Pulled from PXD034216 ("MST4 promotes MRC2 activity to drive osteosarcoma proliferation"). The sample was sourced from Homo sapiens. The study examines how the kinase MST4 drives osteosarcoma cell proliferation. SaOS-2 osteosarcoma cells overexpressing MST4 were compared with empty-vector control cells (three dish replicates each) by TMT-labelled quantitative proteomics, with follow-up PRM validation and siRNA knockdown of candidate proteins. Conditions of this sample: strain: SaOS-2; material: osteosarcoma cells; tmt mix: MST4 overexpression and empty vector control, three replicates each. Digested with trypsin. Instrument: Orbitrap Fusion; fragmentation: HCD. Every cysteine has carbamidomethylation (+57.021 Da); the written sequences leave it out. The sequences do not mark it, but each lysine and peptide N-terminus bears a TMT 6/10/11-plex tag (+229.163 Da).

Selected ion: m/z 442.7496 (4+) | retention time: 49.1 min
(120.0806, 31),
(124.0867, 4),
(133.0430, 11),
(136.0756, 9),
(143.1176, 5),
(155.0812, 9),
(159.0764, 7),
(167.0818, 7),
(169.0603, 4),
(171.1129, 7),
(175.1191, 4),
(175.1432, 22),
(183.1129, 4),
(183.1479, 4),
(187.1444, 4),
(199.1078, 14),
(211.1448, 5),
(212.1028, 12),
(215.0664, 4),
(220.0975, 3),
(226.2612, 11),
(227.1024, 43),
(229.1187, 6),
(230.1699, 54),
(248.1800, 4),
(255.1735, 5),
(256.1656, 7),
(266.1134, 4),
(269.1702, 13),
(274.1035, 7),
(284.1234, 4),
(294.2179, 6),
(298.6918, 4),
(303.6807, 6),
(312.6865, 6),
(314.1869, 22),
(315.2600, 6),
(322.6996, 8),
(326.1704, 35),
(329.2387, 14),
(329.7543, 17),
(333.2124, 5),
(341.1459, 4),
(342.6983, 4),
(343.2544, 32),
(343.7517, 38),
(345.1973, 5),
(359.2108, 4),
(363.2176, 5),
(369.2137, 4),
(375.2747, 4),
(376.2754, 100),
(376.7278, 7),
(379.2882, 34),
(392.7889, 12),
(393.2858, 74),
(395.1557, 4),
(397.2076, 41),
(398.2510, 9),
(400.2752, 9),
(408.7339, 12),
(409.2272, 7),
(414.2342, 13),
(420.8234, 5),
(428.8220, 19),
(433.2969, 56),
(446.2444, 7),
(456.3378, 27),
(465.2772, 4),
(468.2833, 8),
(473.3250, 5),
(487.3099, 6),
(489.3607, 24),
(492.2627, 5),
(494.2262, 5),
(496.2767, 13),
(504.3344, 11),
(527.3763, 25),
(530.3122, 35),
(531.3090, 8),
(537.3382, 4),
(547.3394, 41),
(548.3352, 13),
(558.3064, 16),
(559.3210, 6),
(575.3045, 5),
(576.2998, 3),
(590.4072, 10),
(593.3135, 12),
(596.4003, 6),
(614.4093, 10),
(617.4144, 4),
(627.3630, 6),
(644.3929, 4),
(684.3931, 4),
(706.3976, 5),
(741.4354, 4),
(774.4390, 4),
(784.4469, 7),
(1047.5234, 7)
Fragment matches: y1 at 376.2754, y2 at 489.3607, y3 at 590.4072, b1 at 343.2544, b2 at 456.3378, b3 at 527.3763, b4 at 614.4093, b5 at 774.4390, b4-18 at 596.4003, a1 at 315.2600, immonium C(cam) at 133.0430, tag ion at 230.1699
Proposed peptide: LLASCSADMTIK
ID confidence: near certain, 99%
Lower-ranked matches: none close
Theoretical neutral mass: 1766.9676 Da
Precursor mass error: +0.9 ppm
Backbone bonds with an ion: 8 of 11
Protein match: Platelet-activating factor acetylhydrolase IB subunit beta (PAFAH1B1, P43034)
Protein positions: 164-175
Organism: Homo sapiens
Observed mass: 1766.969 Da
Residues the ladder does not order: S6-M9